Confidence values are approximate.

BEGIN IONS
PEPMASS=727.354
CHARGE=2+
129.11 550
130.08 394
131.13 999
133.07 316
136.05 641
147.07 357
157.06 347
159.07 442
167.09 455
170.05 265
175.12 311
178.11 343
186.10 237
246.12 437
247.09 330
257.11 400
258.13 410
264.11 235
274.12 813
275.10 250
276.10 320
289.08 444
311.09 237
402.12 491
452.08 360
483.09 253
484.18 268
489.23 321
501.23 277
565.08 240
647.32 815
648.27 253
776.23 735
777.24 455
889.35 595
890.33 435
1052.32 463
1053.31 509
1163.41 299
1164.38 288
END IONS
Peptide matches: {"LC(+57.02)QYIEGTNVEK": "almost certain"}
PTMs: carbamidomethylation on C2
Formula: C62H100N16O22S
Monoisotopic mass: 1452.6919 Da
Matched intensity: 48%
Marked peaks: {"647.32": "y6", "274.12": "b2", "776.23": "y7", "136.05": "imm(Y)", "889.35": "y8", "129.11": "y1-H2O", "402.12": "b3", "1052.32": "y9", "777.24": "y7 isotope", "246.12": "a2", "890.33": "y8 isotope", "147.07": "y1", "489.23": "y4", "276.10": "y2", "648.27": "y6 isotope", "565.08": "b4"}

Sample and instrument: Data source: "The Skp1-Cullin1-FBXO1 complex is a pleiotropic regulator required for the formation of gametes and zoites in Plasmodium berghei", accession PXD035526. The sample material stems from Plasmodium berghei anka. The study examines the role of the SKP1/Cullin1/FBXO1 E3 ubiquitin ligase complex across Plasmodium berghei development. These runs are anti-HA co-immunoprecipitations of HA-tagged complex components (for example RBX1, SKP1, FBXO1, FBXL2, CDPK1) from purified gametocytes or ookinetes, compared with untagged wild-type controls, to identify interacting proteins. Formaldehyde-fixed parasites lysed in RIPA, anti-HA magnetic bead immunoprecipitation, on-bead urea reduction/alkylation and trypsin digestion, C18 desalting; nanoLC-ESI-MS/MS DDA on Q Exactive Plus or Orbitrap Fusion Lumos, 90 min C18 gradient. Fragment m/z values are accurate only to about 0.5.